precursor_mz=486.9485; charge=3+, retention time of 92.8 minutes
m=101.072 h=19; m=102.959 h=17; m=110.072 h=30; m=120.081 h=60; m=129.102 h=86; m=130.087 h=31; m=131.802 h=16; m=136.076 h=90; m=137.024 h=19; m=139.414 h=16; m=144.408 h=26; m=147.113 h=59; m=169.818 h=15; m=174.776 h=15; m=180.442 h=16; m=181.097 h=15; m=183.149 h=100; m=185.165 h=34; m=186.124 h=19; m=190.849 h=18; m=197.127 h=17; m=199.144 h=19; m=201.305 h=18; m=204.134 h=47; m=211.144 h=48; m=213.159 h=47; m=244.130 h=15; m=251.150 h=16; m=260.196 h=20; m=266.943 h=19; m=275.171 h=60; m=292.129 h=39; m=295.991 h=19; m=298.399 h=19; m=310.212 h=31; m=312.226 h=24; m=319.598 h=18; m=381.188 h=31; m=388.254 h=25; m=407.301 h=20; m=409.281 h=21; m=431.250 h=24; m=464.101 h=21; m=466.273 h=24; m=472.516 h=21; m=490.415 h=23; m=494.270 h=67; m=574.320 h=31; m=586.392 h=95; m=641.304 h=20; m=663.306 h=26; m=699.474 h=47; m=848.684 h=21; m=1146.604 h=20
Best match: YQQSGVPLVVLAGK
Confidence: 99%
Alternative assignments: none in contention
Elemental formula: C67H111N17O19
Precursor mass error: -0.4 ppm
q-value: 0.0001
From protein: Cytoplasmic aconitate hydratase (ACO1, A0A671UBX0)
Residues: 779-792
Taxon: Sparus aurata
Observed mass: 1457.824 Da
Order taken from the database: Y1-Q2, Q3-V6
Fragment ions: 101.07 = imm. Q | 129.10 = y1-H2O | 130.09 = y1-NH3 | 136.08 = imm. Y | 147.11 = y1 | 186.12 = y2-H2O | 204.13 = y2 | 244.13 = internal-SGV | 275.17 = y3 | 292.13 = b2 | 310.21 = internal-VPL | 312.23 = internal-LVV | 388.25 = y4 | 409.28 = internal-VPLV | 586.39 = y6 | 663.31 = b6 | 699.47 = y7

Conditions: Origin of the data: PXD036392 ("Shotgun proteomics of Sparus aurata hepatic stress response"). Sample species: Sparus aurata. Digestion enzyme: trypsin. Recorded on Q Exactive.